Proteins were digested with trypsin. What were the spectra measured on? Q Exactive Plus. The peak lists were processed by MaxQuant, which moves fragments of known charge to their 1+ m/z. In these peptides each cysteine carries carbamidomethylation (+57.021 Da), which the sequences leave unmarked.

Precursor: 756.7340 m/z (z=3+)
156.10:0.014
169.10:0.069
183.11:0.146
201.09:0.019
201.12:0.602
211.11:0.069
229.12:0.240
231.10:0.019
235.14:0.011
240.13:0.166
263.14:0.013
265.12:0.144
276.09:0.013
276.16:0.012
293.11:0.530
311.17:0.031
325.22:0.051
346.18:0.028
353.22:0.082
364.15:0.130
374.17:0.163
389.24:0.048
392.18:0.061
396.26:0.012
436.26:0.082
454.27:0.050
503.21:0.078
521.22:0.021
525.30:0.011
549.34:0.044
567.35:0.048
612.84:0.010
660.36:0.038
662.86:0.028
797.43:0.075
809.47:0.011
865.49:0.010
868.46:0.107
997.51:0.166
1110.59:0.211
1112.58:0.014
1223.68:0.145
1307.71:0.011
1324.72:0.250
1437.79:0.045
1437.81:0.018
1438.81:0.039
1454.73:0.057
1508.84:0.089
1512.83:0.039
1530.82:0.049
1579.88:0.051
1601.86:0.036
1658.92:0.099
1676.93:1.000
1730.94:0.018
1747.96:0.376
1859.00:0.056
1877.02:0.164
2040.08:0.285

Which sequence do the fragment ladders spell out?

The uncharged mass of the precursor at m/z 756.7340 (3+) is 2267.180 Da.

y ladder, read from the C-terminal end, beginning with water plus a proton (19.018):
y2 276.16: +257.14 = perhaps E + K, or R + T (order unknown)
y3 389.24: +113.08 = L/I
y5 660.36: +271.12 = perhaps D + R (order unknown)
y6 797.43: +137.07 = H
y7 868.46: +71.03 = A
y8 997.51: +129.05 = E
y9 1110.59: +113.08 = L/I
y10 1223.68: +113.09 = L/I
y11 1324.72: +101.04 = T
y12 1437.81: +113.09 = L/I
y13 1508.84: +71.03 = A
y14 1579.88: +71.04 = A
y15 1676.93: +97.05 = P
y16 1747.96: +71.03 = A
y17 1877.02: +129.06 = E
y18 2040.08: +163.06 = Y
Delta (MH+ - last y): 228.11 = perhaps D + L/I, or E + V, or M + P (order unknown)

We read the b series from the N-terminus, starting from a proton (1.007):
b2 229.12: +228.11 = perhaps D + L/I, or E + V, or M + P (order unknown)
b3 392.18: +163.06 = Y
b4 521.22: +129.04 = E

These steps get as far as [228.11]YEAPAALTLLEAH[271.12]L[257.14], leaving the gaps open. L stands for leucine or isoleucine, which have the same mass.

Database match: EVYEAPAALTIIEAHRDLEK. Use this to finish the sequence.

228.11: EV, 228.111 by calculation
271.12: RD, 271.128 by calculation
257.14: EK, 257.138 by calculation
The peptide's calculated mass is 2267.180 Da.

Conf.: 0.99
Peak assignments:
m/z 1676.93: y15
m/z 201.12: a2
m/z 293.11: int YE
m/z 1747.96: y16
m/z 2040.08: y18
m/z 1324.72: y11
m/z 229.12: b2
m/z 1110.59: y9
m/z 240.13: int APA
m/z 997.51: y8
m/z 1877.02: y17
m/z 374.17: b3-H2O
m/z 1223.68: y10
m/z 265.12: int YE-CO
m/z 364.15: int YEA
m/z 868.46: y7
m/z 1658.92: y15-H2O
m/z 1508.84: y13
m/z 353.22: int PAAL
m/z 503.21: b4-H2O
m/z 797.43: y6
m/z 169.10: int AP
m/z 211.11: b2-H2O
m/z 392.18: b3
m/z 1859.00: y17-H2O
m/z 1579.88: y14
m/z 454.27: int PAALT
m/z 389.24: y3
m/z 567.35: int PAALTI
m/z 660.36: y5
m/z 311.17: int APAA
m/z 662.86: y11 2+
m/z 521.22: b4
m/z 201.09: int EA
m/z 1437.81: y12
m/z 1730.94: y16-NH3
m/z 263.14: int VY
m/z 276.16: y2
m/z 235.14: int VY-CO
m/z 1307.71: y11-NH3
m/z 865.49: y16-H2O 2+